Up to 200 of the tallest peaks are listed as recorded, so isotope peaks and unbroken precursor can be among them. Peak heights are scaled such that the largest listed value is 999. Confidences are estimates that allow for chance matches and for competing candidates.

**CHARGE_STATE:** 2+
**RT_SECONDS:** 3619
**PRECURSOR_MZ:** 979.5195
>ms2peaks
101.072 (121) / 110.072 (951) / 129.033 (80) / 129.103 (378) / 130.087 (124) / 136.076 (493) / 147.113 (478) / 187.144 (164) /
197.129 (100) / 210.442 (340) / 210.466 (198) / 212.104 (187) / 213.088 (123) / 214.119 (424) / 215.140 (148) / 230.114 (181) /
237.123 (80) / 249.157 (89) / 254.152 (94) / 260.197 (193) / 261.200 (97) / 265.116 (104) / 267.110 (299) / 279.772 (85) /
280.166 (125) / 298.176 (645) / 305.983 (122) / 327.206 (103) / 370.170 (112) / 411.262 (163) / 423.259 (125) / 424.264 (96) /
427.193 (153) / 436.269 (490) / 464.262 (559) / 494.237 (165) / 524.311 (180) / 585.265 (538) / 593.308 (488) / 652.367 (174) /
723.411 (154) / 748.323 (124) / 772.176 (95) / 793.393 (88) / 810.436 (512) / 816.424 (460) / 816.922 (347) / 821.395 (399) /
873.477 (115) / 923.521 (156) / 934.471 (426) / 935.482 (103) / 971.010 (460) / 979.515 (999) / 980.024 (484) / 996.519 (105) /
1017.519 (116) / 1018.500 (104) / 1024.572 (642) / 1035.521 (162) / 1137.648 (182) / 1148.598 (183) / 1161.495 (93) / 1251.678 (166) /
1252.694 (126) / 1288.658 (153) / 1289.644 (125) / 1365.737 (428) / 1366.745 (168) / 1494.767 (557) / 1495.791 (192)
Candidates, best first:
* VNLHENNITLSAQTYIK | 99%
Mods: none
Molecular formula: C86H140N24O28
Calculated mass: 1957.0269 Da
Mass error: -1.2 ppm
Share of listed intensity explained: 78%
Bond coverage: 15 of 16
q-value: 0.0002
Protein match: Acyltransferase (CD630_15190, Q18C37)
Position in protein: 103-119
Species: Clostridioides difficile
Neutral mass: 1957.024 Da
Fragment ions: 101.072 [Q immonium], 110.072 [H immonium], 129.103 [y1-18], 130.087 [y1-17], 136.076 [Y immonium], 147.113 [y1], 187.144 [int IT-28], 197.129 [int IT-18], 212.104 [int QT-18], 214.119 [b2], 215.140 [int IT], 230.114 [int QT], 237.123 [int TY-28], 260.197 [y2], 265.116 [int TY], 267.110 [int HE], 327.206 [b3], 423.259 [y3], 436.269 [a4], 464.262 [b4], 494.237 [int NLHE], 524.311 [y4], 593.308 [b5], 652.367 [y5], 723.411 [y6], 793.393 [a7], 810.436 [y7], 816.424 [y14(2+)], 816.922 [y14(2+) isotope], 821.395 [b7], 923.521 [y8], 934.471 [b8], 935.482 [b8 isotope], 971.010 [prec-17(2+)], 979.515 [prec(2+)], 980.024 [prec(2+) isotope], 1017.519 [b9-18], 1018.500 [b9-17], 1024.572 [y9], 1035.521 [b9], 1137.648 [y10], 1148.598 [b10], 1251.678 [y11], 1288.658 [b12-18], 1289.644 [b12-17], 1365.737 [y12], 1366.745 [y12 isotope], 1494.767 [y13]

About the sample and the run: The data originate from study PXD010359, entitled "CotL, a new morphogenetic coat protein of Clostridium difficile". Species of origin: Clostridioides difficile 630. Experimental condition: strain: 630; material: spores; extract: total spore proteins, urea 8 M. Cleavage enzyme: trypsin. Measured on Q Exactive HF (HCD).